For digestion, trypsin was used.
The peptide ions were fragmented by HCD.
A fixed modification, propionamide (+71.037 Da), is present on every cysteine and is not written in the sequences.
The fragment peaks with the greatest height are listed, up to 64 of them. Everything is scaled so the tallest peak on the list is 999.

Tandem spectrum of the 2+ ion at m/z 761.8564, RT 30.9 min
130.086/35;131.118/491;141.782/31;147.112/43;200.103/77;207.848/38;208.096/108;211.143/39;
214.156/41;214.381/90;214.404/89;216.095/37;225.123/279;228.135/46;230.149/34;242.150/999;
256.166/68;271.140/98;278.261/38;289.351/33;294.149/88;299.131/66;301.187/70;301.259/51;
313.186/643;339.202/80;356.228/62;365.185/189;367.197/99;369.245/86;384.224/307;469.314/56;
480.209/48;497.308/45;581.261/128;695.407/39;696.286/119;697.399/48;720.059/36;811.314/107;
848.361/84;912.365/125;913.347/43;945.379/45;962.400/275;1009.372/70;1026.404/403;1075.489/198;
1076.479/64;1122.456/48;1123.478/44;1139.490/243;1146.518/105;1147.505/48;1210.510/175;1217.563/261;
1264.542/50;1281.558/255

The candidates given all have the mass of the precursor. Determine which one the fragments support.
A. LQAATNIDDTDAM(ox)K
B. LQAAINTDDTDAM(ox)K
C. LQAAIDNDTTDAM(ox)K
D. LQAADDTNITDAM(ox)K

Answer: B (LQAAINTDDTDAM(ox)K).

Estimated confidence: secure
Peak labels: y1-NH3 at 130.086 | y1 at 147.112 | internal QA at 200.103 | a2 at 214.156 | b2-NH3 at 225.123 | internal IN at 228.135 | y2-CH4SO at 230.149 | b2 at 242.150 | internal AAI at 256.166 | internal QAA at 271.140 | y2 at 294.149 | y3-CH4SO at 301.187 | b3 at 313.186 | a4 at 356.228 | y3 at 365.185 | b4-NH3 at 367.197 | b4 at 384.224 | a5 at 469.314 | y4 at 480.209 | b5 at 497.308 | y5 at 581.261 | y6 at 696.286 | y7 at 811.314 | y8-CH4SO at 848.361 | y8 at 912.365 | y9-CH4SO at 962.400 | y9-NH3 at 1009.372 | y9 at 1026.404 | y10-CH4SO at 1075.489 | y10-NH3 at 1122.456 | y10 at 1139.490 | y12-CH4SO at 1217.563 | y12-NH3 at 1264.542 | y12 at 1281.558